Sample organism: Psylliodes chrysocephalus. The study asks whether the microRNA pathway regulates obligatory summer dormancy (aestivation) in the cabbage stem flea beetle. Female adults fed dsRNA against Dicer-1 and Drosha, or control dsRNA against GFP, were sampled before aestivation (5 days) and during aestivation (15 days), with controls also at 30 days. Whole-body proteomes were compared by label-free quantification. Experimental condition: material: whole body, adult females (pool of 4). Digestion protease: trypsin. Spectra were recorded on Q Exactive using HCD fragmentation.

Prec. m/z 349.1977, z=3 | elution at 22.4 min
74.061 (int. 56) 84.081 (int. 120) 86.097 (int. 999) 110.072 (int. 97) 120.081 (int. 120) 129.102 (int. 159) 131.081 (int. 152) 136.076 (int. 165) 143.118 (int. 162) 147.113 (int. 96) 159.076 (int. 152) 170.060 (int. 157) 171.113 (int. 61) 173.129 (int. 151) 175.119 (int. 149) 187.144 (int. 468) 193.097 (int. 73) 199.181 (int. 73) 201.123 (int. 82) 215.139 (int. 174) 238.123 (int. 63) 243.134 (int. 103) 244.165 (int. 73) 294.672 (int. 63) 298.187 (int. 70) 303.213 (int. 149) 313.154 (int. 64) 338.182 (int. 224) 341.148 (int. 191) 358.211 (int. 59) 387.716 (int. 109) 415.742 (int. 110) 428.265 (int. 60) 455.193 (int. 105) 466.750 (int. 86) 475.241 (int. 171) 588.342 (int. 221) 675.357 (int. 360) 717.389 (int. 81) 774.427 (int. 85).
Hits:
* LSAVSIHYR (prob. 99%)
Elemental formula: C47H76N14O13
Theoretical neutral mass: 1044.5716 Da
Bond coverage: 7 of 8
Organism: Psylliodes chrysocephalus
Residues whose order the peaks leave open: S5-I6
Peak assignments:
ion	m/z
immonium L/I	86.097
immonium H	110.072
internal-SA-CO	131.081
immonium Y	136.076
internal-AV-CO	143.118
internal-SA	159.076
internal-AV	171.113
a2	173.129
y1	175.119
b2	201.123
y3++	238.123
a3	244.165
y2	338.182
y6++	387.716
y8++	466.750
y3	475.241
y5	675.357
y6	774.427